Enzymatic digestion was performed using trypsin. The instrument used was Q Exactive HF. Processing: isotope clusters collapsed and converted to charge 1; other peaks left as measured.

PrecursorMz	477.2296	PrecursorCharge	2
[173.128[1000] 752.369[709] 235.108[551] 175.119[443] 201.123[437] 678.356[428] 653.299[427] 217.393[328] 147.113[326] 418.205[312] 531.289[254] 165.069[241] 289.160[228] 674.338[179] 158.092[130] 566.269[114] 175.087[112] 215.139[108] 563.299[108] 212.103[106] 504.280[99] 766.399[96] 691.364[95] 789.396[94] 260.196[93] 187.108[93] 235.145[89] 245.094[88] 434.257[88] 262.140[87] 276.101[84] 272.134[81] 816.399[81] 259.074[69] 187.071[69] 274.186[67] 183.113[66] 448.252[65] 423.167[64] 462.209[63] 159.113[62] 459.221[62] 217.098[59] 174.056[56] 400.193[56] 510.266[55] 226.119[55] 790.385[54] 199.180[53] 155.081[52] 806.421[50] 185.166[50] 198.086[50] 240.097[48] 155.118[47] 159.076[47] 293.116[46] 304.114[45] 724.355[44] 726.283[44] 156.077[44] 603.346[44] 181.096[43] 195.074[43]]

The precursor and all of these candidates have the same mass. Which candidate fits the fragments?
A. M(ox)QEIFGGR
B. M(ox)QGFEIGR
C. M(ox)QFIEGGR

It's C: M(ox)QFIEGGR. b and y ion matches: 5 for A, 4 for B and 8 for C.

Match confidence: very strong
Labelled peaks:
158.092  y1-NH3
175.119  y1
212.103  b2-CH4SO
259.074  b2-NH3
272.134  y3-NH3
276.101  b2
289.160  y3
400.193  y4-H2O
418.205  y4
423.167  b3
531.289  y5
678.356  y6
789.396  y7-NH3
806.421  y7